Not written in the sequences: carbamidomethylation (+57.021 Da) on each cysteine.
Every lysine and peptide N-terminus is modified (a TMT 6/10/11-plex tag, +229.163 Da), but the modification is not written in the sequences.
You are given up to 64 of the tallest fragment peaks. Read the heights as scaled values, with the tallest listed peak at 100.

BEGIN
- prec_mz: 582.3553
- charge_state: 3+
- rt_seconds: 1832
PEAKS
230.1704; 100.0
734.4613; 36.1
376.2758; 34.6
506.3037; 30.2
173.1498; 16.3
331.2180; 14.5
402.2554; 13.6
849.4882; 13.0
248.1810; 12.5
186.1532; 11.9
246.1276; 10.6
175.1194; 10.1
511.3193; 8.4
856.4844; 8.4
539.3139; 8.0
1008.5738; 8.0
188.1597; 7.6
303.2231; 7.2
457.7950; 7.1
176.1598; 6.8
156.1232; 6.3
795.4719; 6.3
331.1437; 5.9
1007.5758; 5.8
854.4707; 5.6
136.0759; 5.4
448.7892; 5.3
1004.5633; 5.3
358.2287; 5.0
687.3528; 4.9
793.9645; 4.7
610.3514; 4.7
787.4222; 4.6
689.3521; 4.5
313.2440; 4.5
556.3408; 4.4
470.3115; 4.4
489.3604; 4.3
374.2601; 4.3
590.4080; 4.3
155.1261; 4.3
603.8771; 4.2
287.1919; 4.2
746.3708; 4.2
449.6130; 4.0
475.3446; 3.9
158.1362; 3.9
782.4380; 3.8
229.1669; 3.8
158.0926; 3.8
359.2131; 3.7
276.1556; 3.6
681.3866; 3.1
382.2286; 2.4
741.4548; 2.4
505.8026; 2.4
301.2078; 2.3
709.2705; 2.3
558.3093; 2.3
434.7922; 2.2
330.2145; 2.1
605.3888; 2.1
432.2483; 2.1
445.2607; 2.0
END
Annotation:
376.2758	y1 +K
489.3604	y2 +L
590.4080	y3 +T
734.4613	y5 +GS
849.4882	y6 +N(deam)
603.8771	y7++ +K
331.2180	b1 +T
402.2554	b2 +A
539.3139	b3 +H
448.7892	b4++ +K
506.3037	b5++ +N(deam)
287.1919	y3-NH3++
330.2145	y4-H2O++
303.2231	a1
374.2601	a2
511.3193	a3
610.3514	int HKN(deam)
681.3866	int AHKN(deam)
230.1704	tag ion
Likeliest peptide: TAHKN(deam)GSTLK
Reliability: near certain, 99%
Elemental formula: C68[13C]12H136N17[15N]3O22
Matched intensity: 56%
Bonds covered: 8 of 9
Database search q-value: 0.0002
Neutral mass: 1744.044 Da
Residues the ladder does not order: G6-S7

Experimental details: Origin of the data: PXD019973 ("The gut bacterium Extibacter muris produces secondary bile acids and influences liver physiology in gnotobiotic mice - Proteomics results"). Taxonomy: Mus musculus. Sample details: material: liver. Protease: trypsin. Recorded on Q Exactive HF.